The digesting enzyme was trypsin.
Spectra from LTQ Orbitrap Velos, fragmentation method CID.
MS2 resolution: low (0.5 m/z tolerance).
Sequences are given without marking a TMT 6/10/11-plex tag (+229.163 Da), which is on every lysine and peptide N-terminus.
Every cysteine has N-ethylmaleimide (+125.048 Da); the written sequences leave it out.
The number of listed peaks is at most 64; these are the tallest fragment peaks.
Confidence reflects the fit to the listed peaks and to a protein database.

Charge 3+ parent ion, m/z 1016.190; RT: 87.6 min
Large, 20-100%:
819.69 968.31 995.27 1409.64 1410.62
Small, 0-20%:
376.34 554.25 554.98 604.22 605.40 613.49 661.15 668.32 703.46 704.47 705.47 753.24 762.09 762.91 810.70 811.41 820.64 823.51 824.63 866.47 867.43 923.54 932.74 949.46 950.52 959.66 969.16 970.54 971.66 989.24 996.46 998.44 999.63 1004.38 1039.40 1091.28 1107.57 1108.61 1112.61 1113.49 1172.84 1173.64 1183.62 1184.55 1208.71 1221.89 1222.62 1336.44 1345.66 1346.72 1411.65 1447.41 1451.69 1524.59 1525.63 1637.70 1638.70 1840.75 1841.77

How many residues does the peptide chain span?
Its length is 22 residues.

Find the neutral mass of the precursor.
3045.548 Da. Working: subtract the proton mass 1.00728 from the m/z, then multiply by 3.

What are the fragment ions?
376.34,y1
604.22,y2
703.46,y3
866.47,y4
1183.62,y7
1409.64,y9
705.47,y9++
1524.59,y10
1840.75,y13
613.49,b4
823.51,b6
1107.57,b8
554.25,b8++
661.15,b10++
704.47,b11++
762.09,b12++
1637.70,b13
819.69,b13++
932.74,b15++
968.31,b16++
1091.28,b18++
1172.84,b19++
1208.71,y18-H2O++
923.54,b15-H2O++
970.54,b7 or y14++
1112.61,y6 or y16++
605.40,y2 iso1
824.63,b6 iso1
867.43,y4 iso1
1108.61,b8 iso1
1184.55,y7 iso1
1410.62,y9 iso1
1525.63,y10 iso1
1841.77,y13 iso1

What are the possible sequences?
VVNAPIFHVNSDDPEAVM[Oxidation]YVCK - almost certain, 99%